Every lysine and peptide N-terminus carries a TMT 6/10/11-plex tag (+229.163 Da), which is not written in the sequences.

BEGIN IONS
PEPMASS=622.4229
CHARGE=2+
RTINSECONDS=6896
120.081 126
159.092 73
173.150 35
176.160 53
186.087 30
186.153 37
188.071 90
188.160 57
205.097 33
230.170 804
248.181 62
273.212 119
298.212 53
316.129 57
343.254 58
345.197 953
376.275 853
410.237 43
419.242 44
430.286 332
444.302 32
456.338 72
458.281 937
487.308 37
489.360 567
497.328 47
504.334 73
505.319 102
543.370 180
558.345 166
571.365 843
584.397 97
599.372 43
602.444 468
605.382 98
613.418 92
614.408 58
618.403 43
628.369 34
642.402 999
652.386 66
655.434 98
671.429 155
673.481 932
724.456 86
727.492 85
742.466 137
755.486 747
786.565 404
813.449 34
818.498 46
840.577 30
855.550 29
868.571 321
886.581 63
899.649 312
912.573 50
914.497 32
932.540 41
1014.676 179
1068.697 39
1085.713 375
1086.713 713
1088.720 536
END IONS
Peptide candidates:
- DLIALLK | fair, 80%
- DILALLK | speculative, 15%
These differ only by I and L, which have the same mass.
Observed mass: 1242.831 Da
Peak assignments (first sequence): 376.275 -> y1 | 489.360 -> y2 | 602.444 -> y3 | 673.481 -> y4 | 786.565 -> y5 | 899.649 -> y6 | 345.197 -> b1 | 458.281 -> b2 | 571.365 -> b3 | 642.402 -> b4 | 755.486 -> b5 | 868.571 -> b6 | 430.286 -> a2 | 543.370 -> a3 | 614.408 -> a4 | 727.492 -> a5 | 840.577 -> a6 | 613.418 -> p-H2O 2+ | 298.212 -> LIA internal | 230.170 -> whole tag

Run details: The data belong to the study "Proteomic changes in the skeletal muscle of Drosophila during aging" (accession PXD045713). Sample: Drosophila melanogaster. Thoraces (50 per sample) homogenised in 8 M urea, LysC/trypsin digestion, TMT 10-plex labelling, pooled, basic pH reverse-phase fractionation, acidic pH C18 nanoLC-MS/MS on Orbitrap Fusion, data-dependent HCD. The protease here was trypsin. Instrument: Orbitrap Fusion (fragmentation by HCD).